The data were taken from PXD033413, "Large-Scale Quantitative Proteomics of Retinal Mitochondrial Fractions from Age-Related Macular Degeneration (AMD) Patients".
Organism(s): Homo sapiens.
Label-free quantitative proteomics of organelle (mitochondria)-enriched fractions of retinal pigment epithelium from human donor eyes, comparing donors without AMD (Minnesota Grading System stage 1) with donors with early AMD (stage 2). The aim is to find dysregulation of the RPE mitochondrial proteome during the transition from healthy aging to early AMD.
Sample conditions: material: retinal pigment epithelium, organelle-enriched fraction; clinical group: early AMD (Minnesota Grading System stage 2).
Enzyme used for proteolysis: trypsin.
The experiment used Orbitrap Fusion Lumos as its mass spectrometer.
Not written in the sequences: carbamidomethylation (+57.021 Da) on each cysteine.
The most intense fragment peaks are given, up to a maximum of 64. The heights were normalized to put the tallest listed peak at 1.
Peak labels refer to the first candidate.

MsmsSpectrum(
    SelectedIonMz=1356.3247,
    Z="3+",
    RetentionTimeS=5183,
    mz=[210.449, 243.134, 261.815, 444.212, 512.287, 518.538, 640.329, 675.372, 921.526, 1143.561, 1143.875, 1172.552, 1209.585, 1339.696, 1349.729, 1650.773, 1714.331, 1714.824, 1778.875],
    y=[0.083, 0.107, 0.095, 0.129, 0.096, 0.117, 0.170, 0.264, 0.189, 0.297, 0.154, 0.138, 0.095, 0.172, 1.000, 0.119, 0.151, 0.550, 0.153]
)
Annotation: 921.526 (y8), 1349.729 (y12), 675.372 (y12++), 1778.875 (y16), 1714.331 (y31++), 243.134 (b2 +IE), 444.212 (b4 +SN), 640.329 (b6 +PV), 1714.824 (y31++ isotope)
Top hit: IESNPVPGGTYSALCIKDEEKPCGDPPSFPHTILQGR
Estimated probability: 0.60
Runners-up: n/a